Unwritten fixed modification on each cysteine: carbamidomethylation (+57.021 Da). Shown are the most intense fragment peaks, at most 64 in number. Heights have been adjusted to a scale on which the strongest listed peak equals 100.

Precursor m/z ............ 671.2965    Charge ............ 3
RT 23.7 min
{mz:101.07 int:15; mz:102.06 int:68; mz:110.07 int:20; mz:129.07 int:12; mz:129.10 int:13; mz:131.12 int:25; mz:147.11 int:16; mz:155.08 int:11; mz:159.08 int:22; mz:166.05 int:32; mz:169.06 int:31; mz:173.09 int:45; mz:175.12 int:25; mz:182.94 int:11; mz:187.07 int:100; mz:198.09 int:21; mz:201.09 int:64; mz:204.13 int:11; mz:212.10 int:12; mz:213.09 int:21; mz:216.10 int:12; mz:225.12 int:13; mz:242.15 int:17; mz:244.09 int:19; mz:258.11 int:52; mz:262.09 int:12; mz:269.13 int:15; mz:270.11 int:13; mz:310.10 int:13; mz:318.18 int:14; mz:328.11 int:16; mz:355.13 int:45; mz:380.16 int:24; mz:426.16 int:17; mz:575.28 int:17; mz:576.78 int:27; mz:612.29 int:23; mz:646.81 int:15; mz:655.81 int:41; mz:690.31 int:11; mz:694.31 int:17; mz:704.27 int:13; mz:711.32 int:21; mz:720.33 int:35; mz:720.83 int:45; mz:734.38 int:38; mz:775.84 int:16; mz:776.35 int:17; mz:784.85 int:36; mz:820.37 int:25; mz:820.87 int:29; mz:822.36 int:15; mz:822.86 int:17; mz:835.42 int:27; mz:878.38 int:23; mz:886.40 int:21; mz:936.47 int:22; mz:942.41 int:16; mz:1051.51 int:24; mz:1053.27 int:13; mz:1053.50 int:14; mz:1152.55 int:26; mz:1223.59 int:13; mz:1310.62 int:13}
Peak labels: 175.12 -> y1, 734.38 -> y6, 835.42 -> y7, 936.47 -> y8, 1051.51 -> y9, 1152.55 -> y10, 576.78 -> y10(2+), 1223.59 -> y11, 612.29 -> y11(2+), 1310.62 -> y12, 655.81 -> y12(2+), 720.33 -> y13(2+), 784.85 -> y14(2+), 820.37 -> y15(2+), 187.07 -> b2, 244.09 -> b3, 646.81 -> y12-H2O(2+), 711.32 -> y13-H2O(2+), 775.84 -> y14-H2O(2+), 776.35 -> y14-NH3(2+), 169.06 -> b2-H2O, 355.13 -> b4-H2O, 426.16 -> b5-H2O, 102.06 -> a1, 159.08 -> a2, 216.10 -> a3, 155.08 -> internal-AT-H2O, 173.09 -> internal-AT, 201.09 -> internal-EA, 258.11 -> internal-GEA, 720.83 -> y13(2+)+i, 820.87 -> y15(2+)+i
Putative IDs: {"EGGEAEESATDTTSETNKR": 0.99}
Modified residues: none
Elemental formula: C77H126N24O39
Monoisotopic mass: 2010.8614 Da
Error: +3.1 ppm
Source protein: Phosphoprotein associated with glycosphingolipid-enriched microdomains 1 (PAG1, Q9NWQ8)
Protein positions: 275-293
Precursor neutral mass: 2010.868 Da
Residues the ladder does not order: E1-G2, S14-K18

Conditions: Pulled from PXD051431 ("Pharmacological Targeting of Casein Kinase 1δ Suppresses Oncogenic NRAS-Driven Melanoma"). The sample was sourced from Homo sapiens. Experimental condition: strain: SK-MEL-103; material: cells; treatment: bait: FLAG-S-NRAS Q61R; extract: tandem affinity purification (anti-FLAG then S-protein). Proteins were cut into peptides with trypsin. Spectra were recorded on Q Exactive using HCD fragmentation.